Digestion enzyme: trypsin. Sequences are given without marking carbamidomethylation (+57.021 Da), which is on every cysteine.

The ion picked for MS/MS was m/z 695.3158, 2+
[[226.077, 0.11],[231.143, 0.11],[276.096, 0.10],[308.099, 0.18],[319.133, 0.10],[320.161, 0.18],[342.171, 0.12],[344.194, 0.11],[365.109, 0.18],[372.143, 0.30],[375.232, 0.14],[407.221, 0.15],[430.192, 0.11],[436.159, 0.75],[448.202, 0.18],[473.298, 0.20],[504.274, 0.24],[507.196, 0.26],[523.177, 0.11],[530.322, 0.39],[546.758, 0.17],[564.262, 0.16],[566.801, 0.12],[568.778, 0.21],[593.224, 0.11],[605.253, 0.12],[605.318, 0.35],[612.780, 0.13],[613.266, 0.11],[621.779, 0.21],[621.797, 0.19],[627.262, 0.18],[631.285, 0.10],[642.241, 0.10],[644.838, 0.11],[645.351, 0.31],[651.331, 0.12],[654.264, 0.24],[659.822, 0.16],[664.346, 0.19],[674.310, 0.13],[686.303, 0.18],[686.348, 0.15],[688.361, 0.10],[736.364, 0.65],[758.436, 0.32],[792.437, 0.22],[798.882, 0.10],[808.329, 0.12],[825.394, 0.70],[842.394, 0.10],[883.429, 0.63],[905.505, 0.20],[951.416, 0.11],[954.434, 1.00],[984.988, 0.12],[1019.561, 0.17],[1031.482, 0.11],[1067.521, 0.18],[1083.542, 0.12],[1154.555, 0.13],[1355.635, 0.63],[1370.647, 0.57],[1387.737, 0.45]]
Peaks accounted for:
436.159 b3
736.364 y6
883.429 y7
605.318 y5
507.196 b4
504.274 y4
654.264 b5
621.779 y10(2+)
308.099 b2
686.303 prec-H2O(2+)
375.232 y3
612.780 y10-H2O(2+)
613.266 y10-NH3(2+)
Rank 1: FCQAFMTELSR [99%]
Mods: only the fixed ones; Chemical formula: C60H92N16O18S2; Monoisotopic mass: 1388.6217 Da; Matched intensity: 28%; Precursor neutral mass: 1388.617 Da; Stretches of unproven order: L9-R11